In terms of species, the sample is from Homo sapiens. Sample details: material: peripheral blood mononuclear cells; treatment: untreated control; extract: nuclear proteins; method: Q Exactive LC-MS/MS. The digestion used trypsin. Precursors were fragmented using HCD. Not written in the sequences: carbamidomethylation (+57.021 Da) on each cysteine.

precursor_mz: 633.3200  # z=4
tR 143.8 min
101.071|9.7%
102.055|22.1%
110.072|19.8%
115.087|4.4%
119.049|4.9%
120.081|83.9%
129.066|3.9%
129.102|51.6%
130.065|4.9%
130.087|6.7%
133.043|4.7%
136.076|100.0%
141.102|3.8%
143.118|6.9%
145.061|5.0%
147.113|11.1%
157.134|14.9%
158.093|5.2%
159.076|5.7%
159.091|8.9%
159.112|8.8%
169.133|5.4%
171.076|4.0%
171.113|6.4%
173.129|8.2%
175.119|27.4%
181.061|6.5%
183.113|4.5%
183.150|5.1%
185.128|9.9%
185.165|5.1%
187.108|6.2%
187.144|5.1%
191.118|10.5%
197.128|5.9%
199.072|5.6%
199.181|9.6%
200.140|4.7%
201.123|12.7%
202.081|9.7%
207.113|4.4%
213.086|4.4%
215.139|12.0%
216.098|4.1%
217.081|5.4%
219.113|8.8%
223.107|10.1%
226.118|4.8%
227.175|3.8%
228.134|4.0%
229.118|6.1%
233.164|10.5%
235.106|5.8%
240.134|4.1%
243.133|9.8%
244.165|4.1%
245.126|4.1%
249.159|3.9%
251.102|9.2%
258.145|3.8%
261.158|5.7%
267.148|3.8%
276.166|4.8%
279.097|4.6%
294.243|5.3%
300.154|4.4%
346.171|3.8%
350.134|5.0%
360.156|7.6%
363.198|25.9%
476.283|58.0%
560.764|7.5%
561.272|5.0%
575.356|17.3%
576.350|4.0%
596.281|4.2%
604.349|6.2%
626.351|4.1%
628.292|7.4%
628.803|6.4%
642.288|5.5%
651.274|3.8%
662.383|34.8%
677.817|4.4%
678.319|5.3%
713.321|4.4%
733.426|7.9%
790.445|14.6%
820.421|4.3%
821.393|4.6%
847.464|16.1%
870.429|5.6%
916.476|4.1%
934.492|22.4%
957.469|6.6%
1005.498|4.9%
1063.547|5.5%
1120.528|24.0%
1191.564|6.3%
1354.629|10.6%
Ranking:
* YSEDRIGLADYALESGGASVISTR | strong
Modifications: none | Molecular formula: C108H172N30O40 | Monoisotopic mass: 2529.2347 Da | Error: +6.4 ppm | Cleavages seen: 16 of 23 | Source protein: SUN domain-containing protein 2 (SUN2, Q9UH99) | Position in protein: 539-562 | Precursor neutral mass: 2529.251 Da
Ion assignments: 101.071 internal-GA-CO; 102.055 imm. E; 129.066 internal-GA; 136.076 imm. Y; 143.118 internal-IG-CO; 145.061 internal-SG; 157.134 internal-LA-CO; 158.093 y1-NH3+; 159.076 internal-AS; 159.112 internal-SV-CO; 171.113 internal-IG; 173.129 internal-IS-CO; 175.119 y1+; 183.113 internal-IS-H2O; 185.128 internal-LA; 187.108 internal-SV; 199.072 internal-SE-H2O; 201.123 internal-IS; 202.081 internal-SGG; 207.113 internal-YA-CO; 215.139 internal-LE-CO; 216.098 internal-GAS; 217.081 internal-SE; 223.107 a2+; 235.106 internal-YA; 240.134 internal-ASV-H2O; 243.133 internal-LE; 251.102 b2+; 258.145 internal-ASV; 276.166 y2+; 279.097 internal-DY; 300.154 internal-LAD; 346.171 y3-NH3+; 350.134 internal-ADY; 363.198 y3+; 476.283 y4+; 560.764 b10++; 575.356 y5+; 651.274 b5+; 662.383 y6+; 677.817 b12++; 678.319 b12++ M+1; 733.426 y7+; 790.445 y8+; 847.464 y9+; 916.476 y10-H2O+; 934.492 y10+; 1005.498 b9+; 1063.547 y11+; 1120.528 b10+; 1354.629 b12+